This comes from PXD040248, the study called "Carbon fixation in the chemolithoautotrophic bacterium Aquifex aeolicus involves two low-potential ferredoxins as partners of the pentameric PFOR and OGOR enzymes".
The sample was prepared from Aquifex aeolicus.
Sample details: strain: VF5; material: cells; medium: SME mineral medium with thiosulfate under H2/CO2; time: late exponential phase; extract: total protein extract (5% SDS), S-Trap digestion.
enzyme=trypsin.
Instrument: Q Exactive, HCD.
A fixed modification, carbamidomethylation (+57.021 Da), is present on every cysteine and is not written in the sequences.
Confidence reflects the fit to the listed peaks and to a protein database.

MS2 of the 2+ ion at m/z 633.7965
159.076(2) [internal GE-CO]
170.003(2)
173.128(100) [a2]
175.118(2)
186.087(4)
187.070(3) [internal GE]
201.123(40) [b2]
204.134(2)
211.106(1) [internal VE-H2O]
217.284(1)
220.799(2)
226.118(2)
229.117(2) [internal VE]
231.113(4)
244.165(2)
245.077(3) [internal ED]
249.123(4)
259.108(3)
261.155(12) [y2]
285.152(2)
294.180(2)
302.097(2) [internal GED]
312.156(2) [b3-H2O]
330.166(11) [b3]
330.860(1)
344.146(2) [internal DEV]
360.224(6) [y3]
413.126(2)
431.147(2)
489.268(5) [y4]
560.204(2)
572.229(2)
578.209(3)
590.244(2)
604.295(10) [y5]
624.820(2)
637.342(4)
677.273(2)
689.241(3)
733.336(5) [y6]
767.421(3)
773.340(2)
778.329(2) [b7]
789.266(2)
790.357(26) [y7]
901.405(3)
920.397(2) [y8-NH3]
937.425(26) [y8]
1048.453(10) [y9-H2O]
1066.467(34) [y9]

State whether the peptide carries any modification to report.
No modifications to list.

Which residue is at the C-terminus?
Lysine, written K.

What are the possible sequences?
#1 TVEFGEDEVNK [0.99]

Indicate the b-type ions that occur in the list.
b2, b3 and b7.

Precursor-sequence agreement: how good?
We calculate m/z 633.7961, so the error is +0.7 ppm.

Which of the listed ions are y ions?
y2, y3, y4, y5, y6, y7, y8 and y9.

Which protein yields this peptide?
RNA 2',3'-cyclic phosphodiesterase (aq_768, O66967), residues 153 to 163.